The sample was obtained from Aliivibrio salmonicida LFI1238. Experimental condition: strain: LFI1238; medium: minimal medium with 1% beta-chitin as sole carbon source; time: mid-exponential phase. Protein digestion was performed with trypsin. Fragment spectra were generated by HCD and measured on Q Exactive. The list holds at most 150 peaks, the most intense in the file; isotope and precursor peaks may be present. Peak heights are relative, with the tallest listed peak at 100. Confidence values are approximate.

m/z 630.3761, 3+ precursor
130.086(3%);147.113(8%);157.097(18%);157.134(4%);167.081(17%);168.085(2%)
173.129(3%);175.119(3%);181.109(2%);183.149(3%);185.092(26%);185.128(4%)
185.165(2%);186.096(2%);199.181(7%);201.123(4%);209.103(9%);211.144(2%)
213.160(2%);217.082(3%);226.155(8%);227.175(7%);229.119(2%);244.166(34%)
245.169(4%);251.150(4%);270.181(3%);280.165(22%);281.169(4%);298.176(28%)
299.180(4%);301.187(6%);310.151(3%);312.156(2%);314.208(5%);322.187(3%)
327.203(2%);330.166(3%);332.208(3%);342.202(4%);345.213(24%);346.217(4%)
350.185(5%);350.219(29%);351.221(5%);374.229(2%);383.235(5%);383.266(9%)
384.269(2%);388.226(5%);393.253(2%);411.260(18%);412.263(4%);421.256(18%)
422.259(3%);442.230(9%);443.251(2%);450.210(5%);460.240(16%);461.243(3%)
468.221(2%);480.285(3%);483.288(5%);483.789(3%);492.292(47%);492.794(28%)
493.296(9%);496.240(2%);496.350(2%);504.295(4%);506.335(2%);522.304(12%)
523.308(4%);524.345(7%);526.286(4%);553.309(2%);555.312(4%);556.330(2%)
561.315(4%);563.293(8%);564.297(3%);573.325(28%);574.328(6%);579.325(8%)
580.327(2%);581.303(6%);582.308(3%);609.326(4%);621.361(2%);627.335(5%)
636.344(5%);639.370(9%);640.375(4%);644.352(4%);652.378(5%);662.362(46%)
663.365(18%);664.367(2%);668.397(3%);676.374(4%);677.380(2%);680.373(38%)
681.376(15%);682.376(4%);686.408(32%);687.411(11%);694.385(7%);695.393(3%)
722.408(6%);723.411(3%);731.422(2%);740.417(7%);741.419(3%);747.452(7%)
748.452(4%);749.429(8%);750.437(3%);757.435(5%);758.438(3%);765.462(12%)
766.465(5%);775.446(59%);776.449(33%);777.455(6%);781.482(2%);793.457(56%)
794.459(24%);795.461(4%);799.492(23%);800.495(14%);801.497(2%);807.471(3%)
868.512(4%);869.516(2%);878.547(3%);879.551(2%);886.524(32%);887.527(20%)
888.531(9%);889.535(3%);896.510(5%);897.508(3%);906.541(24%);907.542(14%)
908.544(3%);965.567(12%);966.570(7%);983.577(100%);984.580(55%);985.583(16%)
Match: VLHATGTLIPSLLIDTPK [high]
Monoisotopic mass: 1888.1033 Da
Mass error: +1.7 ppm
Matched intensity: 87%
Cleavages seen: 16 of 17
From protein: Outer membrane efflux protein (VSAL_II0019, B6EQ11)
Position in protein: 411-428
Organism: Aliivibrio salmonicida
Neutral mass: 1888.106 Da
Order not shown by the fragments: V1-L2
Peak identities: 130.09 -> y1-NH3, 147.11 -> y1, 157.10 -> internal PS-CO, 167.08 -> internal PS-H2O, 168.09 -> internal PS-H2O iso1, 173.13 -> internal SL-CO, 181.11 -> internal HA-CO, 183.15 -> internal IP-CO, 185.09 -> internal PS, 185.17 -> a2, 186.10 -> internal PS iso1, 199.18 -> internal LI-CO, 201.12 -> internal SL, 209.10 -> internal HA, 211.14 -> internal IP, 213.16 -> b2, 217.08 -> internal DT, 226.16 -> y2-H2O, 227.18 -> internal LI, 229.12 -> internal ID, 244.17 -> y2, 245.17 -> y2 iso1, 251.15 -> internal LH, 280.17 -> internal IPS-H2O, 281.17 -> internal IPS-H2O iso1, 298.18 -> internal IPS, 299.18 -> internal IPS iso1, 310.15 -> internal HAT, 312.16 -> internal IDT-H2O, 314.21 -> internal SLL, 322.19 -> internal LHA, 327.20 -> y3-H2O, 330.17 -> internal IDT, 332.21 -> b3-H2O, 342.20 -> internal LID, 345.21 -> y3, 346.22 -> y3 iso1, 350.22 -> b3, 351.22 -> b3 iso1, 388.23 -> b8-H2O(2+), 411.26 -> internal LIPS, 412.26 -> internal LIPS iso1, 421.26 -> b4, 422.26 -> b4 iso1, 442.23 -> y4-H2O, 443.25 -> internal LIDT, 460.24 -> y4, 461.24 -> y4 iso1, 483.29 -> y9-H2O(2+), 483.79 -> y9-H2O(2+) iso1, 492.29 -> y9(2+), 492.79 -> y9(2+) iso1, 493.30 -> y9(2+) iso2, 504.30 -> b5-H2O, 522.30 -> b5, 523.31 -> b5 iso1, 524.35 -> internal PSLLI, 555.31 -> y5-H2O, 561.32 -> b6-H2O, 573.33 -> y5, 574.33 -> y5 iso1, 579.33 -> b6, 580.33 -> b6 iso1, 639.37 -> internal PSLLID, 640.38 -> internal PSLLID iso1, 652.38 -> a7, 662.36 -> b7-H2O, 663.37 -> b7-H2O iso1, 664.37 -> b7-H2O iso2, 668.40 -> y6-H2O, 680.37 -> b7, 681.38 -> b7 iso1, 682.38 -> b7 iso2, 686.41 -> y6, 687.41 -> y6 iso1, 765.46 -> a8, 766.47 -> a8 iso1, 775.45 -> b8-H2O, 776.45 -> b8-H2O iso1, 777.46 -> b8-H2O iso2, 781.48 -> y7-H2O, 793.46 -> b8, 794.46 -> b8 iso1, 795.46 -> b8 iso2, 799.49 -> y7, 800.50 -> y7 iso1, 801.50 -> y7 iso2, 868.51 -> y8-H2O, 869.52 -> y8-H2O iso1, 878.55 -> a9, 879.55 -> a9 iso1, 886.52 -> y8, 887.53 -> y8 iso1, 888.53 -> y8 iso2, 889.54 -> y8 iso3, 906.54 -> b9, 907.54 -> b9 iso1, 908.54 -> b9 iso2, 965.57 -> y9-H2O, 966.57 -> y9-H2O iso1, 983.58 -> y9, 984.58 -> y9 iso1, 985.58 -> y9 iso2